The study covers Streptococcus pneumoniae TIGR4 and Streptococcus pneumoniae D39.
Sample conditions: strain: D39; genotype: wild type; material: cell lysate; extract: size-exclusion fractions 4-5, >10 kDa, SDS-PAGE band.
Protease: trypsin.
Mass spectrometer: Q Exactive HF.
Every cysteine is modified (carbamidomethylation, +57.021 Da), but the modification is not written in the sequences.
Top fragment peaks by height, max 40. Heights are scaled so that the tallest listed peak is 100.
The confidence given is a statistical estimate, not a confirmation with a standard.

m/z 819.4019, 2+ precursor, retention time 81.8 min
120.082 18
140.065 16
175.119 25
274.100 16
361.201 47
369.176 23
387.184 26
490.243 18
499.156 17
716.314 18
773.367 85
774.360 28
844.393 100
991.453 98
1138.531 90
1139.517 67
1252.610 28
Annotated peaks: 175.119 y1, 361.201 y2, 490.243 y3, 773.367 y6, 844.393 y7, 991.453 y8, 1138.531 y9, 387.184 b4, 369.176 b4-18, 274.100 internal GSE, 120.082 Imm-F
Proposed peptide: LGSELFFAGPEEWR
Match probability: 0.99
Mods: none | Chemical formula: C77H108N18O22 | Calculated mass: 1636.7886 Da | Precursor error: +0.4 ppm | Intensity explained: 76% | Bonds covered: 8 of 13 | Protein match: Aspartate carbamoyltransferase catalytic subunit (pyrB, Q04K46) | Protein positions: 181-194 | Species: Streptococcus pneumoniae | Neutral mass: 1636.789 Da | Order not shown by the fragments: L1-E4, G9-E11